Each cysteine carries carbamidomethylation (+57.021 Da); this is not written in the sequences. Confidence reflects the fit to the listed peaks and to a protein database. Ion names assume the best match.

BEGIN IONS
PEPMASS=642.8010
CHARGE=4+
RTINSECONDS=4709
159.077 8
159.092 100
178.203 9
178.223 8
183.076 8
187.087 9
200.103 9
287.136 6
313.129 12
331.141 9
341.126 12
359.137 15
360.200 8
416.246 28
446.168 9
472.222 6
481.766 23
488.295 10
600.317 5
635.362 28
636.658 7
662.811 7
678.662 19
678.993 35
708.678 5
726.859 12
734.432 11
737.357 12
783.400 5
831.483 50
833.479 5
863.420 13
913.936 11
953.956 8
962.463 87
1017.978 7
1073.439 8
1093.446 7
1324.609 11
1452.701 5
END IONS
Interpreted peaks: 159.092: immonium W; 962.463: y16(2+); 831.483: y7; 416.246: y7(2+); 635.362: y5; 481.766: y8(2+); 359.137: b3; 863.420: y14(2+); 341.126: b3-H2O; 726.859: y12(2+); 737.357: y19(3+); 913.936: y15(2+); 1324.609: y11; 734.432: y6; 488.295: y4; 200.103: internal AQ; 331.141: a3; 446.168: b4; 360.200: y3; 953.956: y16-NH3(2+); 159.077: internal SA; 662.811: y11(2+); 1017.978: y17-NH3(2+); 472.222: internal PTCI; 287.136: internal SAQ; 783.400: y13(2+); 1452.701: y12; 600.317: internal PTCIK
ID: N[Deamidated]GWSAQPTCIKSCDMPVFKNAR
Estimated confidence: probable, 95%
Modified residues: deamidation on N1 | Formula: C109H170N32O34S3 | Calculated monoisotopic mass: 2567.1719 Da | Bond coverage: 14 of 21 | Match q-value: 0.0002 | Precursor neutral mass: 2567.175 Da | Order not fixed by the main ion series: N1-W3, A5-Q6, S12-D14, N20-R22

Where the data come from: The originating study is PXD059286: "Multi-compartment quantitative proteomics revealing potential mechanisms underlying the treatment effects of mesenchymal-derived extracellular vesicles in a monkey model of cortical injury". The analysed material came from Macaca mulatta. The sample: material: depleted plasma; health: cortical injury of primary motor cortex; time: 14 days after injury (before second infusion). Protease used: trypsin. Instrument and fragmentation method: Orbitrap Fusion Lumos, HCD.